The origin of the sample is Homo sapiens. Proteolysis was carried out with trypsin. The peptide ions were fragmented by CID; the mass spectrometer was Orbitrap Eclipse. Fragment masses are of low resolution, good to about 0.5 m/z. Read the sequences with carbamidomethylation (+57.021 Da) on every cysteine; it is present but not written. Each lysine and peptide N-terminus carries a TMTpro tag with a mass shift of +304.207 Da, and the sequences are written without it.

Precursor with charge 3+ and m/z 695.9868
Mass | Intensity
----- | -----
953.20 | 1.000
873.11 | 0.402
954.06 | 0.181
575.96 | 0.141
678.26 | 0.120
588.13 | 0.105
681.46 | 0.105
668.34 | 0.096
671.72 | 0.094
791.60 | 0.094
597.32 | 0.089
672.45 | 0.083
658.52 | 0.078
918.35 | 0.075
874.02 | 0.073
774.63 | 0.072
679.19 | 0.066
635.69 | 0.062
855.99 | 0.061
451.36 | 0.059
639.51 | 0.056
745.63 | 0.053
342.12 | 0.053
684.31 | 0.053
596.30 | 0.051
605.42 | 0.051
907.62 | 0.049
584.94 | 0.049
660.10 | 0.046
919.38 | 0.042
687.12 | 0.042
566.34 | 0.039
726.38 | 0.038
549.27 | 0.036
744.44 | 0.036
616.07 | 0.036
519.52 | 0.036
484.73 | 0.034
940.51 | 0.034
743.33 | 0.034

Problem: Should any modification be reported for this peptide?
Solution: None.

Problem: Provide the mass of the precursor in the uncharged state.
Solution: It is 2084.939 Da, since (m/z − 1.00728) × 3 gives that value.

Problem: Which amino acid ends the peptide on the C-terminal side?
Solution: Tyrosine, i.e. Y.

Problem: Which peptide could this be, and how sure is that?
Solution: EYELESLFEHYCY 98%

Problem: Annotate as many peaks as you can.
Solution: 342.12 (y2), 575.96 (b7-H2O++), 584.94 (b7++), 597.32 (b2), 658.52 (b8++), 671.72 (y10-H2O++), 726.38 (b3), 791.60 (b10++), 873.11 (b11++), 918.35 (y6), 919.38 (y6 M+1), 953.20 (b12++)

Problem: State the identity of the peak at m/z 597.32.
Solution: m/z 597.32 is labelled b2, which refers to the first 2 residues (EY), charge 1+.